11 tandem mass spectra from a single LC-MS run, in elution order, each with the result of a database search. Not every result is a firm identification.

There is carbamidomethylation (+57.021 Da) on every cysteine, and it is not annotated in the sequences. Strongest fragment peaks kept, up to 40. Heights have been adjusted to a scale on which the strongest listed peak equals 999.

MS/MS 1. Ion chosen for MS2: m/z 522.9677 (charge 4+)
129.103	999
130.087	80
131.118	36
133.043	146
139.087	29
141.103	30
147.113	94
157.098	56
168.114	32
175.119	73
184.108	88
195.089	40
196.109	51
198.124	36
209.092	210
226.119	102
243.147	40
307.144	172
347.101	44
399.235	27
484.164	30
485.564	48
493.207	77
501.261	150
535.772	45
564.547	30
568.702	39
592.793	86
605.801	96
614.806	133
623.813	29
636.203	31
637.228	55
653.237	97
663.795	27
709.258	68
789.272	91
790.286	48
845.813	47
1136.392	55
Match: NKGVLCSGHGECHCGECK
P(correct): 0.99
Calculated mass: 2087.8394 Da | Taxon: Homo sapiens
Assignments:
129.103	999	y1-H2O
130.087	80	y1-NH3
131.118	36	?
133.043	146	Imm-C(cam)
139.087	29	?
141.103	30	?
147.113	94	y1
157.098	56	?
168.114	32	?
175.119	73	?
184.108	88	?
195.089	40	?
196.109	51	?
198.124	36	?
209.092	210	?
226.119	102	b2-NH3
243.147	40	b2
307.144	172	y2
347.101	44	int GEC
399.235	27	b4
484.164	30	int HGEC
485.564	48	?
493.207	77	y4
501.261	150	?
535.772	45	?
564.547	30	?
568.702	39	y9++
592.793	86	?
605.801	96	?
614.806	133	?
623.813	29	?
636.203	31	?
637.228	55	y10++
653.237	97	y5
663.795	27	?
709.258	68	y12++
789.272	91	y13++
790.286	48	?
845.813	47	y14++
1136.392	55	y9

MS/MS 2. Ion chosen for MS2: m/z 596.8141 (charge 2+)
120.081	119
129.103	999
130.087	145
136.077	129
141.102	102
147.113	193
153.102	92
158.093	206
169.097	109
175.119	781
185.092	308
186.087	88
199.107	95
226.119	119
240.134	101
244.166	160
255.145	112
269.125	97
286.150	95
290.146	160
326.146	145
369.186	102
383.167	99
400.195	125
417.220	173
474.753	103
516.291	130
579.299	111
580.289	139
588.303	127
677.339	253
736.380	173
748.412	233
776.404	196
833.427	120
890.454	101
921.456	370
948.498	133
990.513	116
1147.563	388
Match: RGEPPQQQPR
P(correct): 0.55
Runners-up: none of these (prob. 0.45)
Assignments:
120.081	119	?
129.103	999	?
130.087	145	?
136.077	129	?
141.102	102	?
147.113	193	?
153.102	92	?
158.093	206	y1-NH3
169.097	109	?
175.119	781	y1
185.092	308	?
186.087	88	?
199.107	95	?
226.119	119	?
240.134	101	?
244.166	160	?
255.145	112	y2-NH3
269.125	97	?
286.150	95	?
290.146	160	?
326.146	145	b3-NH3
369.186	102	?
383.167	99	?
400.195	125	?
417.220	173	y7-NH3++
474.753	103	?
516.291	130	?
579.299	111	?
580.289	139	?
588.303	127	prec-NH3++
677.339	253	?
736.380	173	y6-NH3
748.412	233	?
776.404	196	?
833.427	120	y7-NH3
890.454	101	?
921.456	370	b8
948.498	133	?
990.513	116	?
1147.563	388	?

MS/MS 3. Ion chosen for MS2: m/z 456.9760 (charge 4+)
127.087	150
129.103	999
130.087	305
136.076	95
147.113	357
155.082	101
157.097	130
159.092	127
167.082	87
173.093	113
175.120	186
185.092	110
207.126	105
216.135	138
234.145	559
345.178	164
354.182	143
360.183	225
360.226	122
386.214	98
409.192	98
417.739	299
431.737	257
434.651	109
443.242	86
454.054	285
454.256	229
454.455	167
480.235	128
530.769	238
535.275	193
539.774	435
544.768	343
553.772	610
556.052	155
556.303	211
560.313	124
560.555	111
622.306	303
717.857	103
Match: EDDRISRPHPSTAESK
P(correct): 0.90
Calculated mass: 1823.8762 Da | Taxon: Homo sapiens
Assignments:
127.087	150	?
129.103	999	y1-H2O
130.087	305	y1-NH3
136.076	95	?
147.113	357	y1
155.082	101	?
157.097	130	?
159.092	127	?
167.082	87	?
173.093	113	y3-H2O++
175.120	186	?
185.092	110	?
207.126	105	?
216.135	138	y2-H2O
234.145	559	y2
345.178	164	y3-H2O
354.182	143	?
360.183	225	y7++
360.226	122	?
386.214	98	?
409.192	98	?
417.739	299	?
431.737	257	?
434.651	109	?
443.242	86	?
454.054	285	?
454.256	229	?
454.455	167	?
480.235	128	?
530.769	238	?
535.275	193	y5
539.774	435	?
544.768	343	b9-H2O++
553.772	610	b9++
556.052	155	?
556.303	211	?
560.313	124	?
560.555	111	?
622.306	303	y6
717.857	103	?

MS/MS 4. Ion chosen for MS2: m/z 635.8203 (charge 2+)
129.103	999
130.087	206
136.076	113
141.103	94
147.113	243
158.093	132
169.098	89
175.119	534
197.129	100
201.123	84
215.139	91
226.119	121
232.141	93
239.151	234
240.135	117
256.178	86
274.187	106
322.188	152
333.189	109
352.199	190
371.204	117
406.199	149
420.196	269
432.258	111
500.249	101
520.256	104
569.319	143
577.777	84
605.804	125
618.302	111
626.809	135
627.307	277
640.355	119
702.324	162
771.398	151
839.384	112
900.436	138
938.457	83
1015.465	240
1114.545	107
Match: VRDEMAHVTGR
P(correct): 0.99
Calculated mass: 1269.6248 Da | Taxon: Homo sapiens
Assignments:
129.103	999	?
130.087	206	?
136.076	113	?
141.103	94	?
147.113	243	?
158.093	132	y1-NH3
169.098	89	?
175.119	534	y1
197.129	100	?
201.123	84	int VT
215.139	91	?
226.119	121	?
232.141	93	y2
239.151	234	b2-NH3
240.135	117	?
256.178	86	b2
274.187	106	?
322.188	152	?
333.189	109	y3
352.199	190	?
371.204	117	b3
406.199	149	?
420.196	269	b7++
432.258	111	y4
500.249	101	b4
520.256	104	b9++
569.319	143	y5
577.777	84	y10-NH3++
605.804	125	?
618.302	111	?
626.809	135	prec-H2O++
627.307	277	prec-NH3++
640.355	119	y6
702.324	162	b6
771.398	151	y7
839.384	112	b7
900.436	138	y8
938.457	83	b8
1015.465	240	y9
1114.545	107	?

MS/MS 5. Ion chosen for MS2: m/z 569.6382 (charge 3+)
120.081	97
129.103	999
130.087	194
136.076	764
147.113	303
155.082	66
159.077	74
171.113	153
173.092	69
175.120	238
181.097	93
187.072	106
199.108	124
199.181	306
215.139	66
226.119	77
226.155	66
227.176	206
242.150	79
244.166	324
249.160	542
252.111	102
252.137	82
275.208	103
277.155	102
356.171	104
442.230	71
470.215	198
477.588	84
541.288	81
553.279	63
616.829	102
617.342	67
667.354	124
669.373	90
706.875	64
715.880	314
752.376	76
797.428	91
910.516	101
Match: IYPTATGEKEENVKK
P(correct): 0.90
Calculated mass: 1705.8887 Da | Taxon: Homo sapiens
Assignments:
120.081	97	?
129.103	999	y1-H2O
130.087	194	y1-NH3
136.076	764	Imm-Y
147.113	303	y1
155.082	66	?
159.077	74	?
171.113	153	?
173.092	69	?
175.120	238	?
181.097	93	?
187.072	106	?
199.108	124	?
199.181	306	?
215.139	66	?
226.119	77	?
226.155	66	?
227.176	206	?
242.150	79	?
244.166	324	?
249.160	542	a2
252.111	102	?
252.137	82	?
275.208	103	y2
277.155	102	b2
356.171	104	?
442.230	71	?
470.215	198	?
477.588	84	y13+++
541.288	81	?
553.279	63	?
616.829	102	y11++
617.342	67	?
667.354	124	y12++
669.373	90	?
706.875	64	y13-H2O++
715.880	314	y13++
752.376	76	?
797.428	91	?
910.516	101	?

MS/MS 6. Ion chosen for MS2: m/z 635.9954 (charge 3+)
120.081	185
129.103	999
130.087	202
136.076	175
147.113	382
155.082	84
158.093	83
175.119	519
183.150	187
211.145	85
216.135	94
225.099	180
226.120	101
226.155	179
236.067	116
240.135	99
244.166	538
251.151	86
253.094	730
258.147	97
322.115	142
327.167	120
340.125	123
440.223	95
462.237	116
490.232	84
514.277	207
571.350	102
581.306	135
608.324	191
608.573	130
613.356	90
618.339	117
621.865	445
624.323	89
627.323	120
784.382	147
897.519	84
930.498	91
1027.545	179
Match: DHSKPISNPSDNKELPK
P(correct): 0.90
Calculated mass: 1904.9592 Da | Taxon: Homo sapiens
Assignments:
120.081	185	?
129.103	999	y1-H2O
130.087	202	y1-NH3
136.076	175	?
147.113	382	y1
155.082	84	?
158.093	83	?
175.119	519	?
183.150	187	?
211.145	85	?
216.135	94	?
225.099	180	a2
226.120	101	?
226.155	179	y2-H2O
236.067	116	?
240.135	99	?
244.166	538	y2
251.151	86	?
253.094	730	b2
258.147	97	?
322.115	142	b3-H2O
327.167	120	?
340.125	123	b3
440.223	95	b8++
462.237	116	?
490.232	84	?
514.277	207	y9++
571.350	102	?
581.306	135	?
608.324	191	?
608.573	130	?
613.356	90	?
618.339	117	?
621.865	445	?
624.323	89	?
627.323	120	?
784.382	147	?
897.519	84	?
930.498	91	y8
1027.545	179	y9

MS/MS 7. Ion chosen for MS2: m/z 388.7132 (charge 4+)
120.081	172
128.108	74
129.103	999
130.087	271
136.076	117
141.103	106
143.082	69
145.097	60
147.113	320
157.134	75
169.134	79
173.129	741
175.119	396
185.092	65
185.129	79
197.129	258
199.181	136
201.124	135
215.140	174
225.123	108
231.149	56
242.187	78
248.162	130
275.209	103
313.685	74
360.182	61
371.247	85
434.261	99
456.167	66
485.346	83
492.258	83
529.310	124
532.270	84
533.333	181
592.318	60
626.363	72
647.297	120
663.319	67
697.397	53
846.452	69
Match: SLAPSIHGHDYVKK
P(correct): 0.90
Calculated mass: 1550.8205 Da | Taxon: Homo sapiens
Assignments:
120.081	172	?
128.108	74	?
129.103	999	y1-H2O
130.087	271	y1-NH3
136.076	117	Imm-Y
141.103	106	?
143.082	69	?
145.097	60	?
147.113	320	y1
157.134	75	?
169.134	79	?
173.129	741	a2
175.119	396	?
185.092	65	?
185.129	79	?
197.129	258	?
199.181	136	?
201.124	135	b2
215.140	174	?
225.123	108	?
231.149	56	?
242.187	78	?
248.162	130	?
275.209	103	y2
313.685	74	?
360.182	61	?
371.247	85	?
434.261	99	?
456.167	66	?
485.346	83	?
492.258	83	y8++
529.310	124	?
532.270	84	?
533.333	181	?
592.318	60	y10++
626.363	72	?
647.297	120	?
663.319	67	?
697.397	53	?
846.452	69	y7

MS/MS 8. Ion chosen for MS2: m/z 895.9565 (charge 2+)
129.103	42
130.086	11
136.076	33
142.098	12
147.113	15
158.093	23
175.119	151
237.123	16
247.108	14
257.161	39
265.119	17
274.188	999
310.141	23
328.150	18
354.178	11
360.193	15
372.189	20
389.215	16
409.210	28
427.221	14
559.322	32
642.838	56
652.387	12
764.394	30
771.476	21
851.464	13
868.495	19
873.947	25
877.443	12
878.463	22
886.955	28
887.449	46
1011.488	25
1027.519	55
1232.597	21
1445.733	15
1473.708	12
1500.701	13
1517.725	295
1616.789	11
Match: YTLETRPNQEGIDVR
P(correct): 0.99
Calculated mass: 1789.8959 Da | Taxon: Homo sapiens
Assignments:
129.103	42	?
130.086	11	?
136.076	33	Imm-Y
142.098	12	?
147.113	15	?
158.093	23	y1-NH3
175.119	151	y1
237.123	16	a2
247.108	14	b2-H2O
257.161	39	y2-NH3
265.119	17	b2
274.188	999	y2
310.141	23	?
328.150	18	?
354.178	11	?
360.193	15	b3-H2O
372.189	20	y3-NH3
389.215	16	y3
409.210	28	?
427.221	14	?
559.322	32	y5
642.838	56	y11++
652.387	12	?
764.394	30	b6
771.476	21	?
851.464	13	?
868.495	19	?
873.947	25	?
877.443	12	?
878.463	22	?
886.955	28	prec-H2O++
887.449	46	prec-NH3++
1011.488	25	?
1027.519	55	y9
1232.597	21	b10
1445.733	15	?
1473.708	12	?
1500.701	13	b13-NH3
1517.725	295	b13
1616.789	11	b14

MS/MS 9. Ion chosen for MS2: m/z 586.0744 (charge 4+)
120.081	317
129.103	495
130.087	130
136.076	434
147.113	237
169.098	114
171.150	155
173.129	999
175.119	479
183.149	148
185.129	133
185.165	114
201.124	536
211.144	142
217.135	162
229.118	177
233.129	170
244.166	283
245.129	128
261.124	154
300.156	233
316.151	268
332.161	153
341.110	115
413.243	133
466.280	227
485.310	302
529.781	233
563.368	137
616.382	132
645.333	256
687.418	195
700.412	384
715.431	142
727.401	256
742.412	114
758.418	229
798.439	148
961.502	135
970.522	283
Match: GPLHHATVLGHTGQVCLFLKR
P(correct): 0.60
Runners-up: none of these (prob. 0.40)
Assignments:
120.081	317	Imm-F
129.103	495	?
130.087	130	?
136.076	434	?
147.113	237	?
169.098	114	?
171.150	155	?
173.129	999	?
175.119	479	y1
183.149	148	?
185.129	133	?
185.165	114	?
201.124	536	?
211.144	142	?
217.135	162	?
229.118	177	?
233.129	170	?
244.166	283	?
245.129	128	?
261.124	154	?
300.156	233	?
316.151	268	?
332.161	153	?
341.110	115	?
413.243	133	?
466.280	227	?
485.310	302	?
529.781	233	?
563.368	137	y4
616.382	132	?
645.333	256	?
687.418	195	?
700.412	384	?
715.431	142	?
727.401	256	?
742.412	114	?
758.418	229	?
798.439	148	?
961.502	135	?
970.522	283	?

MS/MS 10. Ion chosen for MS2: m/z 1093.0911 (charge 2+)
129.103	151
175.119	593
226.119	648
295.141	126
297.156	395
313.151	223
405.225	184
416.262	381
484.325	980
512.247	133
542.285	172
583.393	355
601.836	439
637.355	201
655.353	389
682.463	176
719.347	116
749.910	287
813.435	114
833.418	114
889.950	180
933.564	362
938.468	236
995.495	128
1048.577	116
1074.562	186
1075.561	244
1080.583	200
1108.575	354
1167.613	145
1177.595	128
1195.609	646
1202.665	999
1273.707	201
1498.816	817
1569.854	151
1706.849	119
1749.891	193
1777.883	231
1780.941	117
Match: GPLHHATVLGHTGQVCLFLK
P(correct): 0.90
Calculated mass: 2184.1626 Da | Taxon: Homo sapiens
Assignments:
129.103	151	y1-H2O
175.119	593	?
226.119	648	?
295.141	126	?
297.156	395	?
313.151	223	?
405.225	184	b4
416.262	381	?
484.325	980	?
512.247	133	?
542.285	172	b5
583.393	355	?
601.836	439	?
637.355	201	?
655.353	389	?
682.463	176	?
719.347	116	?
749.910	287	?
813.435	114	b8
833.418	114	b16++
889.950	180	b17++
933.564	362	?
938.468	236	?
995.495	128	?
1048.577	116	?
1074.562	186	?
1075.561	244	?
1080.583	200	?
1108.575	354	?
1167.613	145	?
1177.595	128	?
1195.609	646	?
1202.665	999	?
1273.707	201	?
1498.816	817	?
1569.854	151	?
1706.849	119	?
1749.891	193	?
1777.883	231	?
1780.941	117	y16

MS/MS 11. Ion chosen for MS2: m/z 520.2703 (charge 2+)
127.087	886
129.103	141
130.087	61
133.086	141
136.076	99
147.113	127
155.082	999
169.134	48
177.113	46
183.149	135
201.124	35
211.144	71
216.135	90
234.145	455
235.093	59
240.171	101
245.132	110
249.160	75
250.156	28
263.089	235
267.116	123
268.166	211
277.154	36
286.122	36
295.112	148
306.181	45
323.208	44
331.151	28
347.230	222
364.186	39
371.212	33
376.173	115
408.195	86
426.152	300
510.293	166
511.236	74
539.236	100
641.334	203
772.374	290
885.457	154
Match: GPLMMYISK
P(correct): 0.99
Calculated mass: 1038.5242 Da | Taxon: Homo sapiens
Assignments:
127.087	886	a2
129.103	141	y1-H2O
130.087	61	y1-NH3
133.086	141	?
136.076	99	Imm-Y
147.113	127	y1
155.082	999	b2
169.134	48	?
177.113	46	?
183.149	135	int PL-CO
201.124	35	int IS
211.144	71	int PL
216.135	90	y2-H2O
234.145	455	y2
235.093	59	int MM-CO
240.171	101	a3
245.132	110	int LM
249.160	75	int YI-CO
250.156	28	b3-H2O
263.089	235	int MM
267.116	123	int MY-CO
268.166	211	b3
277.154	36	int YI
286.122	36	?
295.112	148	int MY
306.181	45	?
323.208	44	?
331.151	28	?
347.230	222	y3
364.186	39	int YIS
371.212	33	?
376.173	115	int LMM
408.195	86	int MYI
426.152	300	int MMY
510.293	166	y4
511.236	74	?
539.236	100	int LMMY
641.334	203	y5
772.374	290	y6
885.457	154	y7

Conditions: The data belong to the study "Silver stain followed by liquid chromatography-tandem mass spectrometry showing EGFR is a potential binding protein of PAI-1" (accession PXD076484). Taxonomy: Homo sapiens. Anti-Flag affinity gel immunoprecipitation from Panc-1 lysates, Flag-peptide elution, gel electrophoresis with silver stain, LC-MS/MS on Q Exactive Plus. Sample conditions: strain: Panc-1; material: pancreatic ductal adenocarcinoma cells; treatment: pull-down with bait Flag-PAI-1; extract: anti-Flag immunoprecipitate. The protein sample was treated with trypsin for digestion. MS2 spectra: HCD, acquired on Q Exactive Plus.